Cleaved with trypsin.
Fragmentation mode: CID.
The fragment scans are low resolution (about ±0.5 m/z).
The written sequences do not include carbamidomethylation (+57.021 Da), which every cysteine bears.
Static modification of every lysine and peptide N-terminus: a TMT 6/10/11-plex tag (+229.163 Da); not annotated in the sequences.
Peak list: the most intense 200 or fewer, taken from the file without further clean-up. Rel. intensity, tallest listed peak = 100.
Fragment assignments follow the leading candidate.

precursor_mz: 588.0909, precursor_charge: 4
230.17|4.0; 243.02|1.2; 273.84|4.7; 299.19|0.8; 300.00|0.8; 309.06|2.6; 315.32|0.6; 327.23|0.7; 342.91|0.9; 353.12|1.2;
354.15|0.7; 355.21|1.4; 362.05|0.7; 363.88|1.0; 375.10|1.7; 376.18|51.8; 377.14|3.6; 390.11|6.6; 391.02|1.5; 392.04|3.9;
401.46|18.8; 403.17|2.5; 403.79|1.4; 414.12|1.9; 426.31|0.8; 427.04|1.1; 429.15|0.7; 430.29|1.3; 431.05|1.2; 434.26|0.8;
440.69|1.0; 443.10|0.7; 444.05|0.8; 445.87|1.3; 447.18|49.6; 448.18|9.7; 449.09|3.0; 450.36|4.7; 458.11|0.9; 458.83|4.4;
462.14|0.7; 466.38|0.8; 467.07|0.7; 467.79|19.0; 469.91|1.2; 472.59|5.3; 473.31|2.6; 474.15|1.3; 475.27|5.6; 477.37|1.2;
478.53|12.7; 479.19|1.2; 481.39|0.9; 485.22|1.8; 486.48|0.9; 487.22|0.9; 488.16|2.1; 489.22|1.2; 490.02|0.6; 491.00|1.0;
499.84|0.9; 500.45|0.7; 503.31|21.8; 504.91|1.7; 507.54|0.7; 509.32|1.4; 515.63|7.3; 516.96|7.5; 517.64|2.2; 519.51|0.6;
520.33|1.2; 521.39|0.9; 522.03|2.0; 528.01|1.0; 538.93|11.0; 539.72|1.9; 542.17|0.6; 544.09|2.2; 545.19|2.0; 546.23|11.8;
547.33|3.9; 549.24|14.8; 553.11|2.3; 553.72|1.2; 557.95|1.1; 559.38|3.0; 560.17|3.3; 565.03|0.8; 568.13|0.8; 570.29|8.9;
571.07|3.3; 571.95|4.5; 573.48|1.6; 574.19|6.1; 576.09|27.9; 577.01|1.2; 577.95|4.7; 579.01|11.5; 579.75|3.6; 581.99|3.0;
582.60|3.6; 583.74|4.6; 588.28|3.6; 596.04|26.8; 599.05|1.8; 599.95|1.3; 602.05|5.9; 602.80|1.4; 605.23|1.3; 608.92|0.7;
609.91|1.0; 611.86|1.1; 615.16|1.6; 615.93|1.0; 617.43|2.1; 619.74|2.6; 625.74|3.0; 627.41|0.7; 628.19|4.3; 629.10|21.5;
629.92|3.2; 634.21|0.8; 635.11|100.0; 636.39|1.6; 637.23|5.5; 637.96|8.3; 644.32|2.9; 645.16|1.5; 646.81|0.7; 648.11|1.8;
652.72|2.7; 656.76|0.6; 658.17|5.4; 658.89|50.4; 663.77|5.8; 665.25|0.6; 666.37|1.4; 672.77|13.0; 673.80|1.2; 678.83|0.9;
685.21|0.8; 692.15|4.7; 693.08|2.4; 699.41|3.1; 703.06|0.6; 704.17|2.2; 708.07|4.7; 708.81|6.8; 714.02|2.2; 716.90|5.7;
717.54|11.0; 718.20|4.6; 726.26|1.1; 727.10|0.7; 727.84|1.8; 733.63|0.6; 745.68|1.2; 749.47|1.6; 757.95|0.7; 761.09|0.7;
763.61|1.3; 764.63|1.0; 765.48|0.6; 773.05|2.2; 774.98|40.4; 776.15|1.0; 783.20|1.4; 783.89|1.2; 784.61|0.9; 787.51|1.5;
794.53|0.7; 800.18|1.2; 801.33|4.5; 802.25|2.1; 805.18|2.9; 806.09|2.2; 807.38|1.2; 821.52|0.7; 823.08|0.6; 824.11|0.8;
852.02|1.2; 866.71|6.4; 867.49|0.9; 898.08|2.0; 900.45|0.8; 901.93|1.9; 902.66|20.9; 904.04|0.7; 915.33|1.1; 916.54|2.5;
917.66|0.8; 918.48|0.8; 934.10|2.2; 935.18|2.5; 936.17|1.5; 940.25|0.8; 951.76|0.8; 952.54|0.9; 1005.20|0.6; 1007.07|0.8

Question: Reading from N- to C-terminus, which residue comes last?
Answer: Lysine, symbol K.

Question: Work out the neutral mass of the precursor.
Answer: Neutral mass: 2348.334 Da; formula: (m/z − 1.00728) × 4.

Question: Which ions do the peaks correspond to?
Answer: y1 376.18 | y2 447.18 | y3 546.23 | y4 617.43 | y6 801.33 | y6^2 401.46 | y9^2 672.77 | b3 692.15 | b5^2 467.79 | b6^2 503.31 | b7^2 538.93 | b8^2 717.54 | b9^2 774.98 | b12^2 902.66 | y1 isotope 377.14 | y2 isotope 448.18 | y3 isotope 547.33 | b3 isotope 693.08 | y6 isotope 802.25

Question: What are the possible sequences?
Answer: EWFLEAAKDPSAVAK - confident